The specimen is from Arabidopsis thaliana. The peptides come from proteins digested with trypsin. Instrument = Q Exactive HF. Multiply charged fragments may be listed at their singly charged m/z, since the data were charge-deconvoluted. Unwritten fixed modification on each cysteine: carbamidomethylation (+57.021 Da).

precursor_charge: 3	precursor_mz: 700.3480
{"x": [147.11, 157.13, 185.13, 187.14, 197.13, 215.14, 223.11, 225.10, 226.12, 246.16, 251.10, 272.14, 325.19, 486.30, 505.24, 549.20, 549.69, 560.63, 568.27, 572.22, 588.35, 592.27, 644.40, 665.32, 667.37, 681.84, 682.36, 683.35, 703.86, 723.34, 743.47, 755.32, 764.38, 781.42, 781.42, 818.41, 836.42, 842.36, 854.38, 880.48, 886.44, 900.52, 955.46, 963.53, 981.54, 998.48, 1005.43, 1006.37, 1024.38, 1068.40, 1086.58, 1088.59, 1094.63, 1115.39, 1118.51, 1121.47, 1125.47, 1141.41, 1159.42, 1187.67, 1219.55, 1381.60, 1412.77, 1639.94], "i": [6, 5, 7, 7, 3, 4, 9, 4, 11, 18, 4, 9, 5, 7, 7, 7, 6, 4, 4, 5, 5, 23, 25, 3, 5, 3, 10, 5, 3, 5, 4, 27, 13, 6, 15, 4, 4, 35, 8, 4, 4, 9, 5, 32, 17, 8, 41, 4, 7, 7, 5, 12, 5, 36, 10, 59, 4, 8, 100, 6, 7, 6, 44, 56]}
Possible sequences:
1) LAKPDAANVTIYSYSSGDAR | 0.99
Theoretical neutral mass: 2098.0331 Da; Mass error: -5.2 ppm; Precursor neutral mass: 2098.022 Da
Peak assignments: 157.13: a2 | 185.13: b2 | 197.13: b4-NH3++ | 246.16: y2 | 325.19: b7-H2O++ | 505.24: y5 | 568.27: int(PDAANV) | 592.27: y6 | 667.37: b7 | 755.32: y7 | 764.38: b8-NH3 | 781.42: b8 | 842.36: y8 | 880.48: b9 | 963.53: b10-H2O | 981.54: b10 | 1005.43: y9 | 1094.63: b11 | 1118.51: y10 | 1219.55: y11